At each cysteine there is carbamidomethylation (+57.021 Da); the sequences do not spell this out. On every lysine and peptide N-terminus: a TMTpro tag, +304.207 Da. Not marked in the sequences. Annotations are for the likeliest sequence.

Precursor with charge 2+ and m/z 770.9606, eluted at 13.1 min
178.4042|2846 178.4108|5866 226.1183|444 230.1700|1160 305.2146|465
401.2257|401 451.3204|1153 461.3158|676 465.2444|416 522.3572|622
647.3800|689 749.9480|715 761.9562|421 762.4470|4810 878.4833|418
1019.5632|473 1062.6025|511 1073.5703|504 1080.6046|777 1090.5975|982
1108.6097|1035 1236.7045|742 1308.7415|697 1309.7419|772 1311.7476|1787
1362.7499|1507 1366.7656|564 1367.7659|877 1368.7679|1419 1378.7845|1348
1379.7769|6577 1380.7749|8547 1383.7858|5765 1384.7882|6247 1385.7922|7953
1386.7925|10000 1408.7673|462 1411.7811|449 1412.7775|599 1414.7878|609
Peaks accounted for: [(305.21, "whole tag"), (451.32, "y1+"), (461.32, "b1+"), (522.36, "y2+"), (647.38, "b3+"), (761.96, "precursor-H2O++"), (762.45, "precursor-NH3++"), (1019.56, "b6+"), (1062.60, "y7-H2O+"), (1073.57, "b7-NH3+"), (1080.60, "y7+"), (1090.60, "b7+")]
Call: RGECVLAK - very likely
Chemical formula: C54[13C]14H119N15[15N]4O18S
Calculated monoisotopic mass: 1539.9052 Da
Matched intensity: 15%
Bonds covered: 4 of 7
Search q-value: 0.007
Species: Homo sapiens

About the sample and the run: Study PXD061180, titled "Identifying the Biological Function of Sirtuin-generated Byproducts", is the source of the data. Origin (species): Homo sapiens. The sample: strain: HCT116; material: cell lysate; extract: soluble fraction after 48-58 °C heat gradient; multiplexed treatments: water control, O-acetyl-ADP-ribose, ADP-ribose, nicotinamide, NAD, AMP (1 mM each). Protein digestion was performed with trypsin. Acquired on Orbitrap Fusion Lumos with HCD.